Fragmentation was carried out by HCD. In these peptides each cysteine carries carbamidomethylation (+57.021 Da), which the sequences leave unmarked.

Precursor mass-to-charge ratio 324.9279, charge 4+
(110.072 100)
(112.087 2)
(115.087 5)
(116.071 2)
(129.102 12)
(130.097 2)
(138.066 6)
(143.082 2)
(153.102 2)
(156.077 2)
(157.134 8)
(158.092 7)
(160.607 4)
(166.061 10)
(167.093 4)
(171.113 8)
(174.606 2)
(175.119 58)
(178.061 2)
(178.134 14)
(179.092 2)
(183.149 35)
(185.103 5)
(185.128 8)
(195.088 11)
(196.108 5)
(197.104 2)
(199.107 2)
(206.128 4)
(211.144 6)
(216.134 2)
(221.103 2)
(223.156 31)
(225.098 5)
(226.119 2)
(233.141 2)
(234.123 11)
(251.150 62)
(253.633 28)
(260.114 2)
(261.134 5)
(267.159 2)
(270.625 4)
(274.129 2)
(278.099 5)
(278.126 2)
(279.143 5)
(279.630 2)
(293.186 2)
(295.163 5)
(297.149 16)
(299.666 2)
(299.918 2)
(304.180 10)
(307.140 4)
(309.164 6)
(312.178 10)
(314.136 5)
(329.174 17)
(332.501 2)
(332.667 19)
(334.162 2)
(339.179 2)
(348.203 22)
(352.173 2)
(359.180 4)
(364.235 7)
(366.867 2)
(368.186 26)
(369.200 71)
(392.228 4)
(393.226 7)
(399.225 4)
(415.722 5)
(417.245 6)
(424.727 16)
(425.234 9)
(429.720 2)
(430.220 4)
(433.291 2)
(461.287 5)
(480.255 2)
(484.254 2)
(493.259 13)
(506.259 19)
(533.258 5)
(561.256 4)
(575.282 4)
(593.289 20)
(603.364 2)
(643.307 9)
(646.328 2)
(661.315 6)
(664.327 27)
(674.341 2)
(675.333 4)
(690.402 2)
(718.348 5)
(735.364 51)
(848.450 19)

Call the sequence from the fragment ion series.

From precursor m/z 324.9279 and charge 4+, the neutral mass comes to 1295.682 Da.

In the y series, reading runs from the C-terminus and begins at water plus a proton (19.018):
y1 175.119: +156.101 = R
y2 312.178: +137.059 = H
y3 369.200: +57.022 = G
y4 506.259: +137.059 = H
y5 593.289: +87.030 = S
y6 664.327: +71.038 = A
y7 735.364: +71.037 = A
y8 848.450: +113.086 = L/I
Delta (MH+ - last y): 448.24 = an unresolved gap

These steps get as far as [448.24]LAASHGHR, leaving the gaps open. L is written for L/I.

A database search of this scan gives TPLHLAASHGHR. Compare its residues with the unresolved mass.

The gap of 448.24 is TPLH, calculated 448.243.
Whole peptide: calculated 1295.685 Da, measured 1295.682.

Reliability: 99%
Peak assignments:
* 110.07 = Imm-H
* 112.09 = Imm-R-NH3
* 115.09 = int AA-CO
* 143.08 = int AA
* 157.13 = int LA-CO
* 158.09 = y1-NH3
* 167.09 = int HG-CO
* 171.11 = a2
* 175.12 = y1
* 183.15 = int PL-CO
* 185.10 = y3++
* 185.13 = int LA
* 195.09 = int HG
* 197.10 = int SH-CO
* 199.11 = b2
* 211.14 = int PL
* 223.16 = int LH-CO
* 225.10 = int SH
* 251.15 = int LH
* 253.63 = y4++
* 297.15 = y5++
* 299.67 = y11++++
* 299.92 = y11++++ 13C
* 312.18 = y2
* 332.67 = y6++
* 348.20 = int PLH
* 352.17 = y3-NH3
* 359.18 = y7-H2O++
* 364.24 = int LHL
* 366.87 = y10+++
* 368.19 = y7++
* 369.20 = y3
* 393.23 = int HLAA
* 415.72 = y8-H2O++
* 424.73 = y8++
* 461.29 = int PLHL
* 484.25 = b10-H2O++
* 506.26 = y4
* 575.28 = y5-H2O
* 593.29 = y5
* 603.36 = int PLHLAA
* 664.33 = y6
* 735.36 = y7
* 848.45 = y8